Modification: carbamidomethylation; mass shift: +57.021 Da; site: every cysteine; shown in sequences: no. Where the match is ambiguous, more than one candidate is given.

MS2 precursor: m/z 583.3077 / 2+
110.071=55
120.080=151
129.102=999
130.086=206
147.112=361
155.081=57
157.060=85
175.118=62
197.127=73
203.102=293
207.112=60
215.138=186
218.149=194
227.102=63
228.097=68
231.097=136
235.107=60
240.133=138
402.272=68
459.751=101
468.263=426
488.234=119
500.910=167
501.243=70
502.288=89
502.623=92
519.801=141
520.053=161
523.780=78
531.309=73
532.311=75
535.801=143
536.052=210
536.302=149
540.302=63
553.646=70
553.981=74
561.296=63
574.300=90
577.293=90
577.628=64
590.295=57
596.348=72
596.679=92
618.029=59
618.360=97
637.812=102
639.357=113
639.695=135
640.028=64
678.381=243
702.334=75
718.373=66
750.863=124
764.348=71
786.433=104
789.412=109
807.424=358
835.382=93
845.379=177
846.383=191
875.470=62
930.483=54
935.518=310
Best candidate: TEKEFEALAK
Certainty: high
Modified residues: none; Neutral mass: 1164.601 Da
Fragment assignments:
- F immonium, 120.080
- y1-18, 129.102
- y1-17, 130.086
- y1, 147.112
- a2, 203.102
- y2, 218.149
- b2, 231.097
- y4, 402.272
- y8-17^2, 459.751
- y8^2, 468.263
- b4, 488.234
- y9-18^2, 523.780
- y5, 531.309
- prec-18^2, 574.300
- y6, 678.381
- b6, 764.348
- y7-18, 789.412
- y7, 807.424
- b7, 835.382
- y8, 935.518

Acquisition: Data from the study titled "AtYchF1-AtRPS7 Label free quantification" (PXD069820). organism=Arabidopsis thaliana. Sample conditions: material: whole seedlings; time: 11 days old. Proteolysis: trypsin. Fragmentation by HCD; spectra measured on Orbitrap Fusion Lumos.